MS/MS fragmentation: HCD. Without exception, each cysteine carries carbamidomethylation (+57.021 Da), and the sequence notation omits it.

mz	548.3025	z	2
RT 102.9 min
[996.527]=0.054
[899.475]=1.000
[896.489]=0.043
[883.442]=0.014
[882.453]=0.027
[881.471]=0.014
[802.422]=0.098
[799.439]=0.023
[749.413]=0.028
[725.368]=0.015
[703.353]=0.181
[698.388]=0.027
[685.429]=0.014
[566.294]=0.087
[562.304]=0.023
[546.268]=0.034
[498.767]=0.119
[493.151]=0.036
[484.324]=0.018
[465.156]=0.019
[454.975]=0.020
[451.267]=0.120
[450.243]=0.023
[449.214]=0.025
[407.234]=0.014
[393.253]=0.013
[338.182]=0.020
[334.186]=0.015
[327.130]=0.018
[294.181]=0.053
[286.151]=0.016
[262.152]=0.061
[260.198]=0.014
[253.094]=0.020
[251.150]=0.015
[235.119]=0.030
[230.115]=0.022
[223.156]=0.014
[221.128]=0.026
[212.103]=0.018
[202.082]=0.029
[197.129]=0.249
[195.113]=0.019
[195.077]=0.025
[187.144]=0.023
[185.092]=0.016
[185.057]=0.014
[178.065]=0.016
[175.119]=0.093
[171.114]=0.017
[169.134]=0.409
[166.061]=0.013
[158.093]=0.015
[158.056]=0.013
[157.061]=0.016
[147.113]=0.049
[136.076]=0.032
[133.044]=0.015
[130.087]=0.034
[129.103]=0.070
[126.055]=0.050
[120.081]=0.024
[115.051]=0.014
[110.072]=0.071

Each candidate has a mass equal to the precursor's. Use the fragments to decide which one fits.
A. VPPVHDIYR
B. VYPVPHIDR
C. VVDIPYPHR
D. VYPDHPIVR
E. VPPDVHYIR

A

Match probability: 99%
Peak annotations:
mz,ion
110.072,imm. H
136.076,imm. Y
158.093,y1-NH3
169.134,a2
175.119,y1
195.113,int. PP
197.129,b2
253.094,int. HD
294.181,b3
334.186,int. PVH
338.182,y2
393.253,b4
449.214,int. PVHD
450.243,y7^2
451.267,y3
498.767,y8^2
546.268,int. PPVHD
566.294,y4
703.353,y5
802.422,y6
881.471,y7-H2O
882.453,y7-NH3
899.475,y7
996.527,y8